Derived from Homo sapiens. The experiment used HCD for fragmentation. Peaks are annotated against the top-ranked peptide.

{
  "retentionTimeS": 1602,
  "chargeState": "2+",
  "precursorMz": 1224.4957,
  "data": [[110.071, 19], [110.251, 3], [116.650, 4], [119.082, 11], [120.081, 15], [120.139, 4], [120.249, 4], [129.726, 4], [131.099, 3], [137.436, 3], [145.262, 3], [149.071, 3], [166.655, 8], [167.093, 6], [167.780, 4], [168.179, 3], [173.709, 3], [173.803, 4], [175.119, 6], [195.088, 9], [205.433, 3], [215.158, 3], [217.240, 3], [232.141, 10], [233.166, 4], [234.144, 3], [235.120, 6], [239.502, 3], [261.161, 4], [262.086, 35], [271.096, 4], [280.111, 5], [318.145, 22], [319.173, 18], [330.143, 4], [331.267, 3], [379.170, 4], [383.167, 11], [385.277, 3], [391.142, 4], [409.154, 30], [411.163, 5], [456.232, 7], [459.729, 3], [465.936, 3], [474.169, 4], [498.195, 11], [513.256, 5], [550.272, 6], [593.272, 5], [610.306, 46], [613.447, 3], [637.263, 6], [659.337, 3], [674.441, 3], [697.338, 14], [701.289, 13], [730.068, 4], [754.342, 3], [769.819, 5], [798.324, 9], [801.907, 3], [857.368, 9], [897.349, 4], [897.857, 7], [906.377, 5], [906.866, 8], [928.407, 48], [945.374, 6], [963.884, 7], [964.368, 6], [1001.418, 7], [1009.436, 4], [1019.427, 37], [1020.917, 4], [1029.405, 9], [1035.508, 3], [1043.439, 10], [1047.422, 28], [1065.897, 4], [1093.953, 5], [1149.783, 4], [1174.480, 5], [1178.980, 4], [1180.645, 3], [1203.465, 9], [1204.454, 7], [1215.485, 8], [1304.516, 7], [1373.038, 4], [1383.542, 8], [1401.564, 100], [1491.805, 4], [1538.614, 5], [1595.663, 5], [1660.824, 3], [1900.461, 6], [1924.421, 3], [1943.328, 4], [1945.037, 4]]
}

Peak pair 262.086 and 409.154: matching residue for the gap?
The residue mass of phenylalanine (F) is 147.068, which matches the gap of 147.068.

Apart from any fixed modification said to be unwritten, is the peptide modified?
Yes, it bears carbamidomethylation on C2, carbamidomethylation on C12 and carbamidomethylation on C15.

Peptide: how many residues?
The peptide has 22 residues.

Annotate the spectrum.
y1 175.119
y2 232.141
y3 319.173
y4 456.232
y5 513.256
y6 610.306
y7 697.338
y8 857.368
y9 928.407
y10 1043.439
y11 1203.465
y12 1304.516
y13 1401.564
y13++ 701.289
y14 1538.614
y14++ 769.819
y15 1595.663
y15++ 798.324
y18++ 963.884
y20++ 1093.953
b2 262.086
b3 409.154
b5 637.263
b9 1047.422
y6-NH3 593.272
y13-H2O 1383.542
y17-H2O++ 897.349
y17-NH3++ 897.857
b3-H2O 391.142
b9-H2O 1029.405
a9 1019.427
prec-H2O++ 1215.485
internal GH-CO 167.093
internal GH 195.088
internal FL-CO 233.166
internal HP 235.120
internal FL 261.161
internal TDGH 411.163
internal PTC[+57.0215]D 474.169
Imm-H 110.071
Imm-F 120.081

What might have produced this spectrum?
TC[+57.0215]FLDTDGHPTC[+57.0215]DAC[+57.0215]SPGHSGR
Est. probability: 0.99

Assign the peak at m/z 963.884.
The identity of the m/z 963.884 peak is y18++: the last 18 residues (DTDGHPTCDACSPGHSGR), charge 2+.

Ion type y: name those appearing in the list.
y1, y2, y3, y4, y5, y6, y7, y8, y9, y10, y11, y12, y13, y14, y15, y18 and y20.

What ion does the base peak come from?
The ion at m/z 1401.564 is y13, corresponding to the last 13 residues (PTCDACSPGHSGR), charge 1+.

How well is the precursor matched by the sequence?
The expected m/z is 1224.4917, making the error +3.3 ppm.